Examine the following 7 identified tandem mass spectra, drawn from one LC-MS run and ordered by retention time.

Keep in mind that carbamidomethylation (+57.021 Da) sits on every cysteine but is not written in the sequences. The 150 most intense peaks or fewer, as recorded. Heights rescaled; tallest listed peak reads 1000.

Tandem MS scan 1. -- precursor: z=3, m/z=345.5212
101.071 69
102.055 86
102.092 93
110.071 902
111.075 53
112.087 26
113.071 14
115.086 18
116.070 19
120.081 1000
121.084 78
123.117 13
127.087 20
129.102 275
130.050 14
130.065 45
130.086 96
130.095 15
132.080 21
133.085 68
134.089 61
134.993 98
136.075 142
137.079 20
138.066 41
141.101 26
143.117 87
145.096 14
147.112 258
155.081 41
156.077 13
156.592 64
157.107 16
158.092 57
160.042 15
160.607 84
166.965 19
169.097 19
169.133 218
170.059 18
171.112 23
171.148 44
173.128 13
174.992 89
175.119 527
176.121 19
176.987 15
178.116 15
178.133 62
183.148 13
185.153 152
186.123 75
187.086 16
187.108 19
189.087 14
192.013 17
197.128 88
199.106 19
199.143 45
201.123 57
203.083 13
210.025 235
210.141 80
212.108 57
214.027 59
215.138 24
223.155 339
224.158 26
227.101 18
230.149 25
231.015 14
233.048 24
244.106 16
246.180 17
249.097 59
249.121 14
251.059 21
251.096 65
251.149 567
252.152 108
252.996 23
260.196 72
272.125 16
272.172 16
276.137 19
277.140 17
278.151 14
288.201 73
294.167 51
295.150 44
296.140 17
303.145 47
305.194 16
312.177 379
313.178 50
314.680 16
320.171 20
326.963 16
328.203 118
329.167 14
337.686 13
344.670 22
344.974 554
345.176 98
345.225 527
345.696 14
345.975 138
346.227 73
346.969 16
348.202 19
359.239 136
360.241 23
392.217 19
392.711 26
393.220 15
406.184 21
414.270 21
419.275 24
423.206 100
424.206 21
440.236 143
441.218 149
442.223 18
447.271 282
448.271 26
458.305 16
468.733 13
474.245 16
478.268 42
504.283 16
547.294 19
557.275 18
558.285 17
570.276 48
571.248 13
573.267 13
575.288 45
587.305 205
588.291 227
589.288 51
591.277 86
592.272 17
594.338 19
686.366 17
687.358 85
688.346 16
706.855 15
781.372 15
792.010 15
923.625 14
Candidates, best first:
1. HLPVFQ[Deamidated]HR [probable]
Molecular formula: C48H71N15O11
Calculated monoisotopic mass: 1033.5457 Da
Cleavages seen: 6 of 7
Organism: Homo sapiens
Stretches of unproven order: H1-L2
Assignments:
ion	m/z
H immonium	110.07
H immonium isotope	111.08
R-NH3 immonium	112.09
F immonium	120.08
F immonium isotope	121.08
y2++	156.59
y1-H2O+	157.11
y1-NH3+	158.09
internal PV-CO	169.13
y1+	175.12
y1+ isotope	176.12
internal PV	197.13
a2+	223.16
a2+ isotope	224.16
b2+	251.15
b2+ isotope	252.15
y2-H2O+	294.17
y2-NH3+	295.15
y2+	312.18
y2+ isotope	313.18
b3+	348.20
y6++	392.71
a4+	419.28
y3-H2O+	423.21
y3-H2O+ isotope	424.21
y3+	441.22
y3+ isotope	442.22
b4+	447.27
b4+ isotope	448.27
y4-H2O+	570.28
y4+	588.29
b5+	594.34
y5+	687.36

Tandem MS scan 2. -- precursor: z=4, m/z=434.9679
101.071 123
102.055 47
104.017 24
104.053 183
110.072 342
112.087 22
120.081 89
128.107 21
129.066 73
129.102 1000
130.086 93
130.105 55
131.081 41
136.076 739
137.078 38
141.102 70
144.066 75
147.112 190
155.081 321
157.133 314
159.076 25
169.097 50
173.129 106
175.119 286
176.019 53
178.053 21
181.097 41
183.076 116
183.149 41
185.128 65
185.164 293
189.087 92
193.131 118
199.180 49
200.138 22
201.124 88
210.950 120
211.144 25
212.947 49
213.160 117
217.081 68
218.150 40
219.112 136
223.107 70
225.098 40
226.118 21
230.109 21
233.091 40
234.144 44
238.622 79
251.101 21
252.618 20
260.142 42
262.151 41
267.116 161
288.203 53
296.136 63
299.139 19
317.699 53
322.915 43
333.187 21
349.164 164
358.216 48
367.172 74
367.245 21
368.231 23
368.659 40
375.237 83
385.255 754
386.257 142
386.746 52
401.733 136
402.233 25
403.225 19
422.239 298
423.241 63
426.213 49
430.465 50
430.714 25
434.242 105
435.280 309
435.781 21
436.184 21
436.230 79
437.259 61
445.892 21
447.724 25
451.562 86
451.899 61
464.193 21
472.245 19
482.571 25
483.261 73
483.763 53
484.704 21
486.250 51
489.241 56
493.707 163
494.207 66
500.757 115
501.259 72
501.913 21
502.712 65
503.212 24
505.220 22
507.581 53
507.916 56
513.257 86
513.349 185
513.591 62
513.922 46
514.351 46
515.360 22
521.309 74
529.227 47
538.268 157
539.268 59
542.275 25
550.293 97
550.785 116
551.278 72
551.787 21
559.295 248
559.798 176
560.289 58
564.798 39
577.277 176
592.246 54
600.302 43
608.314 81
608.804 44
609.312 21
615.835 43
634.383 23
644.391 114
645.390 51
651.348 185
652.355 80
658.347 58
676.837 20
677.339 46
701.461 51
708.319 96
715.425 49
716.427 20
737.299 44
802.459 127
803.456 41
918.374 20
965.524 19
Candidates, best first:
1. QAGQHSYYSAMKPIR [confident]
Molecular formula: C76H117N23O22S
Calculated monoisotopic mass: 1735.8464 Da
Cleavages seen: 12 of 14
Organism: Homo sapiens
Stretches of unproven order: Q1-A2, G3-Q4
Assignments:
ion	m/z
a1+	101.07
M immonium	104.05
H immonium	110.07
R-NH3 immonium	112.09
Y immonium	136.08
Y immonium isotope	137.08
y1+	175.12
b2-NH3+	183.08
y3++	193.13
b5-H2O++	252.62
y2+	288.20
b6-H2O++	296.14
y6++	358.22
b4-H2O+	367.17
y3-H2O+	367.25
y3-NH3+	368.23
y3+	385.26
y3+ isotope	386.26
y7++	401.73
y7++ isotope	402.23
prec-H2O++++	430.47
prec-NH3++++	430.71
y11+++	451.56
y11+++ isotope	451.90
y8++	483.26
y8++ isotope	483.76
b9-H2O++	502.71
b9-H2O++ isotope	503.21
b5-NH3+	505.22
y13+++	513.26
y4+	513.35
y13+++ isotope	513.59
y13+++ 2nd isotope	513.92
y4+ isotope	514.35
y9++	564.80
b6-NH3+	592.25
y10++	608.31
y5+	644.39
y5+ isotope	645.39
y11++	676.84
y6+	715.43
y6+ isotope	716.43
y7+	802.46
y7+ isotope	803.46
b8-NH3+	918.37
y8+	965.52

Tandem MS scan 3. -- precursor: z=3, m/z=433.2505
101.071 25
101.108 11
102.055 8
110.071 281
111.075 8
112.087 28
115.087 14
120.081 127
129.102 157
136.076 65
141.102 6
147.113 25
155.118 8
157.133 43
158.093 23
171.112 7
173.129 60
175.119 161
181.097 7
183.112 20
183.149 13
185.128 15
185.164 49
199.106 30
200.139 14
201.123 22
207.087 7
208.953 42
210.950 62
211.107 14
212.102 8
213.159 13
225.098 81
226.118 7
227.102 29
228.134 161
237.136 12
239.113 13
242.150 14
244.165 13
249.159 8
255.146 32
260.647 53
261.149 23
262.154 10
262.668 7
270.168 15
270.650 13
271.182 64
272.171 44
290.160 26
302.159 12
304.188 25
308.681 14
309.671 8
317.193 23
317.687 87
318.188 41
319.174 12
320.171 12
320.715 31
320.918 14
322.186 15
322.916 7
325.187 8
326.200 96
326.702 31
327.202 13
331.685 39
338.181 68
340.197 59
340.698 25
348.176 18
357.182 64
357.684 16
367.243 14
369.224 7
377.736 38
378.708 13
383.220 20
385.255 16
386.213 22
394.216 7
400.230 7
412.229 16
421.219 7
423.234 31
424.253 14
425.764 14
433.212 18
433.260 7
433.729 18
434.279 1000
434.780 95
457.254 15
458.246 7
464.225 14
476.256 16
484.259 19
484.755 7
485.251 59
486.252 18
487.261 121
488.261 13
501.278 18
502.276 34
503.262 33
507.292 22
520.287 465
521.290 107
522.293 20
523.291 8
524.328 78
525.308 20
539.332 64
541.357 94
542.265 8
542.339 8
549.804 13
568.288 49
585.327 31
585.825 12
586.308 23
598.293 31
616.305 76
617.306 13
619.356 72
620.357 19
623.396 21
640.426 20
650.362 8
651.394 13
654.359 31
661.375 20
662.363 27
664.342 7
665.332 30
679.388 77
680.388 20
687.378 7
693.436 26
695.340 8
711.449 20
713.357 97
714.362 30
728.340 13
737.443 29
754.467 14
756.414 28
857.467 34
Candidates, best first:
1. KALQTHVPTFR [confident]
Molecular formula: C59H96N18O15
Calculated monoisotopic mass: 1296.7303 Da
Cleavages seen: 9 of 10
Organism: Homo sapiens
Stretches of unproven order: L3-Q4
Assignments:
ion	m/z
Q immonium	101.07
a1+	101.11
H immonium	110.07
H immonium isotope	111.08
R-NH3 immonium	112.09
F immonium	120.08
y1-NH3+	158.09
y1+	175.12
b2-NH3+	183.11
b2+	200.14
y4++	260.65
y4++ isotope	261.15
internal THV-H2O	320.17
y2+	322.19
b6-NH3++	331.69
internal THV	338.18
b6++	340.20
b6++ isotope	340.70
y6++	378.71
y3+	423.23
b4-NH3+	424.25
y8-H2O++	484.26
y8-NH3++	484.76
y4-H2O+	502.28
y4-NH3+	503.26
y4+	520.29
y4+ isotope	521.29
y4+ 2nd isotope	522.29
y4+ 3rd isotope	523.29
b5-NH3+	525.31
y9++	549.80
y10++	585.33
y10++ isotope	585.83
y5+	619.36
y5+ isotope	620.36
a6+	651.39
b6-H2O+	661.38
b6-NH3+	662.36
b6+	679.39
b6+ isotope	680.39
y6+	756.41
y7+	857.47

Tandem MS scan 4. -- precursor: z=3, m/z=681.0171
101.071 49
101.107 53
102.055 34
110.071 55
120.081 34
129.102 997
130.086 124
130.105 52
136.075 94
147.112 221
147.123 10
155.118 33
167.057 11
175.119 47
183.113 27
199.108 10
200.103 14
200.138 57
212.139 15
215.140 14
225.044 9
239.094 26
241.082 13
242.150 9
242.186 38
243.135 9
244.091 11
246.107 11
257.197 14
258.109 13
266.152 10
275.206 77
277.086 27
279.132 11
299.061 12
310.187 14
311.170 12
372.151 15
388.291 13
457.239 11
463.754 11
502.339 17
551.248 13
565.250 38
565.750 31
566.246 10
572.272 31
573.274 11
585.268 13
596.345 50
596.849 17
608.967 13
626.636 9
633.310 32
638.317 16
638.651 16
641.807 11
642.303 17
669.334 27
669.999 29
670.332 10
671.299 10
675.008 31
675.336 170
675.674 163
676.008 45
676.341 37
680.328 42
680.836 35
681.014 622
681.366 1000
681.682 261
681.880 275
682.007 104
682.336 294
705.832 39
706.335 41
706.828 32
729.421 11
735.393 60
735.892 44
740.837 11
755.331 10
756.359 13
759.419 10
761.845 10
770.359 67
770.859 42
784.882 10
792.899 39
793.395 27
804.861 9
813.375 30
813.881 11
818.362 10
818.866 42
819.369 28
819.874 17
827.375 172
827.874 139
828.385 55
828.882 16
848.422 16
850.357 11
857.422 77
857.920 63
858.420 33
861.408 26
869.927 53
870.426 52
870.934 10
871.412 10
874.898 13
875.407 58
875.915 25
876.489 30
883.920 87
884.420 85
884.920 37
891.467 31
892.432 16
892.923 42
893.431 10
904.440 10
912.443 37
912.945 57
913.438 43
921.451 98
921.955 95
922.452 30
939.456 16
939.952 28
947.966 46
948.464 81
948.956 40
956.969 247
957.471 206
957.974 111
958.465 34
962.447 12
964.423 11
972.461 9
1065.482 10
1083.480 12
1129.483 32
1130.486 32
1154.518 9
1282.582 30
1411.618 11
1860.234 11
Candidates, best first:
1. KAQEDYDRYIQENLKK [confident]
Molecular formula: C89H141N25O30
Calculated monoisotopic mass: 2040.0276 Da
Cleavages seen: 13 of 15
Organism: Homo sapiens
Stretches of unproven order: Y6-D7, R8-Y9
Assignments:
ion	m/z
Q immonium	101.07
a1+	101.11
E immonium	102.06
y1-H2O+	129.10
y1-NH3+	130.09
y1-H2O+ isotope	130.11
Y immonium	136.08
y1+	147.11
b2-NH3+	183.11
internal AQ	200.10
b2+	200.14
internal IQ	242.15
internal LK	242.19
internal EN	244.09
y2-H2O+	257.20
internal QE	258.11
y2+	275.21
b3-H2O+	310.19
b3-NH3+	311.17
internal QEN	372.15
y3+	388.29
b4+	457.24
y4+	502.34
b5+	572.27
b5+ isotope	573.27
b9++	585.27
y9++	596.35
y9++ isotope	596.85
y15+++	638.32
y15+++ isotope	638.65
b10++	641.81
b10++ isotope	642.30
prec-H2O+++	675.01
prec-NH3+++	675.34
prec-NH3+++ isotope	675.67
prec-NH3+++ 2nd isotope	676.01
prec-NH3+++ 3rd isotope	676.34
prec+++	681.01
b11++	705.83
b11++ isotope	706.34
y11++	735.39
y11++ isotope	735.89
b12-NH3++	761.85
b12++	770.36
b12++ isotope	770.86
y12++	792.90
y12++ isotope	793.40
b13-H2O++	818.36
b13-NH3++	818.87
b13-NH3++ isotope	819.37
b13-NH3++ 2nd isotope	819.87
b13++	827.38
b13++ isotope	827.87
y13-H2O++	848.42
b7+	850.36
y13++	857.42
y13++ isotope	857.92
y13++ 2nd isotope	858.42
b14-NH3++	875.41
b14-NH3++ isotope	875.92
b14++	883.92
b14++ isotope	884.42
b14++ 2nd isotope	884.92
y14-H2O++	912.44
y14-NH3++	912.95
y14++	921.45
y14++ isotope	921.96
y14++ 2nd isotope	922.45
b15-NH3++	939.46
b15-NH3++ isotope	939.95
b15++	947.97
y15-NH3++	948.46
y15++	956.97
y15++ isotope	957.47
y15++ 2nd isotope	957.97
b10+	1282.58

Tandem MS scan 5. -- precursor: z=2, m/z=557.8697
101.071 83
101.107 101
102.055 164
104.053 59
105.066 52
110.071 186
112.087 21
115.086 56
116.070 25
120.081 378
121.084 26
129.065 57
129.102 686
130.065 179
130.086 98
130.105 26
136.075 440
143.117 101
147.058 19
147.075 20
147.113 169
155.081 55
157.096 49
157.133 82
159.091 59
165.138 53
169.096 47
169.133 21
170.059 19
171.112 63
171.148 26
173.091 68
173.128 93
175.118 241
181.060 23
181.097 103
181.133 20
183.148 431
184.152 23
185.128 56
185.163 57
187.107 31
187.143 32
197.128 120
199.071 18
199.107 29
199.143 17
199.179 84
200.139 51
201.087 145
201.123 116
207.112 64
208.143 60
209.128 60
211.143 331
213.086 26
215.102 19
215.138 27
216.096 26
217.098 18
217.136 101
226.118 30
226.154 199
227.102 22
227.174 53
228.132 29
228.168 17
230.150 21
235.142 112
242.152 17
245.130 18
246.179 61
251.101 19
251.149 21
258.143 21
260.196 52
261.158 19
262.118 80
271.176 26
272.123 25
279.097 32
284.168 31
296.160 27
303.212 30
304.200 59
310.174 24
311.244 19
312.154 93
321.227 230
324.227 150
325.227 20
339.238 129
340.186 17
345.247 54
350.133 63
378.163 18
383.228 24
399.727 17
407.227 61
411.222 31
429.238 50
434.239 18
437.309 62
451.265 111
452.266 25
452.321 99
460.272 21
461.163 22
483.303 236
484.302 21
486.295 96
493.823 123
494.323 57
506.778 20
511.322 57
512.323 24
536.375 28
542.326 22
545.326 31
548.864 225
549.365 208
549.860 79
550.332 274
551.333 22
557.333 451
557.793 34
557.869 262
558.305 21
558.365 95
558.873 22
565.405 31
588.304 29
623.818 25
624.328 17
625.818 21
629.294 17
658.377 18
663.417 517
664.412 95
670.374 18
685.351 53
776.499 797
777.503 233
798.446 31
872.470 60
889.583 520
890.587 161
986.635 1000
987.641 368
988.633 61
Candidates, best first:
1. KPIILVYLR [confident]
Molecular formula: C55H95N13O11
Calculated monoisotopic mass: 1113.7274 Da
Cleavages seen: 7 of 8
Organism: Homo sapiens
Stretches of unproven order: Y7-L8
Assignments:
ion	m/z
a1+	101.11
R-NH3 immonium	112.09
Y immonium	136.08
y1+	175.12
internal PI-CO	183.15
internal PI-CO isotope	184.15
internal II-CO	199.18
b2-H2O+	208.14
b2-NH3+	209.13
internal PI	211.14
b2+	226.15
internal II	227.17
y2-NH3+	271.18
a3+	311.24
b3-H2O+	321.23
b6-NH3++	324.23
b3+	339.24
y3-NH3+	434.24
internal PIIL	437.31
y3+	451.27
y3+ isotope	452.27
b4+	452.32
y8++	493.82
y8++ isotope	494.32
internal PIILV	536.38
prec-H2O++	548.86
prec-H2O++ isotope	549.37
y4+	550.33
y4+ isotope	551.33
prec++	557.87
b5+	565.41
y5+	663.42
y6+	776.50
y6+ isotope	777.50
y7+	889.58
y7+ isotope	890.59
y8+	986.64
y8+ isotope	987.64

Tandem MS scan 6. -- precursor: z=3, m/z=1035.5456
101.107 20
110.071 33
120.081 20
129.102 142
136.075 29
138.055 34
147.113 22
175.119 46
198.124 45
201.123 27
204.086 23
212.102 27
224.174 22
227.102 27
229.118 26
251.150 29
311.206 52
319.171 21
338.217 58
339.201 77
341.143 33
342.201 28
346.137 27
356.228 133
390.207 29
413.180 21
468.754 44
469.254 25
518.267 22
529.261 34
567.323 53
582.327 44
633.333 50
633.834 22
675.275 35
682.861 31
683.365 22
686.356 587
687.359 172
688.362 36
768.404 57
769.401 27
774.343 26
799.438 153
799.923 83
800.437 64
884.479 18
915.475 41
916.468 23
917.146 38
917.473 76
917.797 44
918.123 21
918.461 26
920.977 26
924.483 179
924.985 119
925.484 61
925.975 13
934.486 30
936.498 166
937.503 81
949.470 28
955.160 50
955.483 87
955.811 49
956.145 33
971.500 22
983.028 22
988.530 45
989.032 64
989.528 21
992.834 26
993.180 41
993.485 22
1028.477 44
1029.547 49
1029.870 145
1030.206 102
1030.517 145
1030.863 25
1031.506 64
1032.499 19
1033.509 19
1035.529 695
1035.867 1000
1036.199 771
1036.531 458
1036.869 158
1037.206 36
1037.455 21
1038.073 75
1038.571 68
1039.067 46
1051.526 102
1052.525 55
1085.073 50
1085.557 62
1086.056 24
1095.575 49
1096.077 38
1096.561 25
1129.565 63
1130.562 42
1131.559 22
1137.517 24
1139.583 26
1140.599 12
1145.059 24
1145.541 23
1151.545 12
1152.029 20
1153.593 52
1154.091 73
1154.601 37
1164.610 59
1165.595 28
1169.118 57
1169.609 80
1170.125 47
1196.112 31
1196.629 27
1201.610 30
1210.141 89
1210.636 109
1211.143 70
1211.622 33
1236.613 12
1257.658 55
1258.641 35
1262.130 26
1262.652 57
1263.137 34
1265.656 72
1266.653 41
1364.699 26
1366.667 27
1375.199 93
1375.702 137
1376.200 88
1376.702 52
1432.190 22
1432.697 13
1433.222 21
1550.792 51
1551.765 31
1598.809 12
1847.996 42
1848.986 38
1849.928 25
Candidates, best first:
1. KLNPEWFDVKPTVGEVTLN[Deamidated]HLPAQASGR [confident]
Molecular formula: C140H218N38O42
Calculated monoisotopic mass: 3103.6091 Da
Cleavages seen: 19 of 27
Organism: Homo sapiens
Stretches of unproven order: K1-N3, P4-E5, P11-V13, G14-E15, P22-A23, S26-G27
Assignments:
ion	m/z
a1+	101.11
H immonium	110.07
F immonium	120.08
y1+	175.12
internal TV	201.12
internal NP	212.10
b2-H2O+	224.17
internal PE	227.10
internal EV	229.12
internal HL	251.15
y3+	319.17
b3-H2O+	338.22
b3-NH3+	339.20
internal NPE	341.14
b3+	356.23
y4+	390.21
internal PEW	413.18
y9++	468.75
y9++ isotope	469.25
y5+	518.27
b5+	582.33
y12++	633.33
y12++ isotope	633.83
internal PEWFD	675.28
y13++	682.86
y13++ isotope	683.37
y7+	686.36
y7+ isotope	687.36
y7+ 2nd isotope	688.36
b6+	768.40
b6+ isotope	769.40
internal PEWFDV	774.34
y8+	799.44
y8+ isotope	800.44
b7+	915.48
y18++	924.48
y18++ isotope	924.99
y18++ 2nd isotope	925.48
y9+	936.50
y9+ isotope	937.50
y19++	988.53
y19++ isotope	989.03
y19++ 2nd isotope	989.53
prec-H2O+++	1029.55
prec-NH3+++	1029.87
prec-NH3+++ isotope	1030.21
y20++	1038.07
y20++ isotope	1038.57
y20++ 2nd isotope	1039.07
y10+	1051.53
y10+ isotope	1052.53
b19++	1085.07
y21++	1095.58
y21++ isotope	1096.08
b9+	1129.57
b9+ isotope	1130.56
b9+ 2nd isotope	1131.56
b20++	1153.59
b20++ isotope	1154.09
b20++ 2nd isotope	1154.60
y11+	1164.61
y22++	1169.12
y22++ isotope	1169.61
b21-NH3++	1201.61
b21++	1210.14
b21++ isotope	1210.64
b21++ 2nd isotope	1211.14
b10+	1257.66
y12+	1265.66
y12+ isotope	1266.65
y25++	1375.20
y25++ isotope	1375.70
y25++ 2nd isotope	1376.20
y25++ 3rd isotope	1376.70
y15+	1550.79

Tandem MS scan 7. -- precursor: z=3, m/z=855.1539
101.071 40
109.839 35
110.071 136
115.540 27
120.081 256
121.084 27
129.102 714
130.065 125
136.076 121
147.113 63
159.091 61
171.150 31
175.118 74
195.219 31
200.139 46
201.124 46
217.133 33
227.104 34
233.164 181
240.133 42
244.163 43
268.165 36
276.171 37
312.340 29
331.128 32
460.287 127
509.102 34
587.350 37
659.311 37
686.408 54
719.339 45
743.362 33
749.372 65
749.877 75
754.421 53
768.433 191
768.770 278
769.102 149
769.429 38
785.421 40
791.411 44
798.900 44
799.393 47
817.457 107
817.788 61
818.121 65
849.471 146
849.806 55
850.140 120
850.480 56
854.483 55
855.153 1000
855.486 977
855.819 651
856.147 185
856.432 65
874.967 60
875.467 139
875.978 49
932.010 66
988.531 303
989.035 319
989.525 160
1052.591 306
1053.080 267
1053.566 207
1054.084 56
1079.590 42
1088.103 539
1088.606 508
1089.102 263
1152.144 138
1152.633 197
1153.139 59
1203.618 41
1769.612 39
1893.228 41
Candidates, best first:
1. LFKAKNLIERFFNQQVEILGR [probable]
Molecular formula: C119H191N33O30
Calculated monoisotopic mass: 2562.4435 Da
Cleavages seen: 11 of 20
Organism: Homo sapiens
Stretches of unproven order: N6-L7, I8-F11, F12-Q15, I18-G20
Assignments:
ion	m/z
Q immonium	101.07
F immonium	120.08
F immonium isotope	121.08
y1+	175.12
internal KA	200.14
a2+	233.16
internal FK	276.17
b4+	460.29
y5+	587.35
y6+	686.41
y19+++	768.43
y19+++ isotope	768.77
y19+++ 2nd isotope	769.10
y20+++	817.46
y20+++ isotope	817.79
y20+++ 2nd isotope	818.12
prec-NH3+++	849.47
prec-NH3+++ isotope	849.81
prec-NH3+++ 2nd isotope	850.14
prec-NH3+++ 3rd isotope	850.48
prec+++	855.15
prec+++ isotope	855.49
prec+++ 2nd isotope	855.82
prec+++ 3rd isotope	856.15
y14++	874.97
y16++	988.53
y16++ isotope	989.04
y17++	1052.59
b17++	1053.57
y18-NH3++	1079.59
y18++	1088.10
y18++ isotope	1088.61
y18++ 2nd isotope	1089.10
y19++	1152.14
y10+	1203.62

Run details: Species sampled: Homo sapiens. Conditions of this sample: material: ejaculated spermatozoa. Digestion: trypsin. Which fragmentation method? HCD.